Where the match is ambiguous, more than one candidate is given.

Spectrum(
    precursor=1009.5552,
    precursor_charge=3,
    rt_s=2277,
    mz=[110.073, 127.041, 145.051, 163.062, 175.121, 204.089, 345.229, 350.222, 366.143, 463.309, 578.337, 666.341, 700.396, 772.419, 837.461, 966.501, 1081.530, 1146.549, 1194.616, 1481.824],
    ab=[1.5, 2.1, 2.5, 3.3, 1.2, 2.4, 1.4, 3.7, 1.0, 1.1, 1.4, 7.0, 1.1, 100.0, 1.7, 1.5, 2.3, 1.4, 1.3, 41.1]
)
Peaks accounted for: [(110.073, "H immonium"), (175.121, "y1"), (345.229, "y3"), (350.222, "int. LVH"), (463.309, "int. LVHL"), (666.341, "y11^2"), (700.396, "y6"), (772.419, "y13^2"), (837.461, "y7"), (966.501, "y8"), (1081.530, "y9"), (1194.616, "y10")]
First choice: LGALEKLLLFNN(deam)RLVHLDEHAFHGLR
Match confidence: 35%
Alternative assignments: LGALEKLLLFN(deam)NRLVHLDEHAFHGLR (30%); LGALEKLLLFNNRLVHLDEHAFHGLR with an M+1 precursor (25%)
Precursor neutral mass: 3025.644 Da

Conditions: The sample was obtained from Homo sapiens. The spectra were recorded with HCD fragmentation.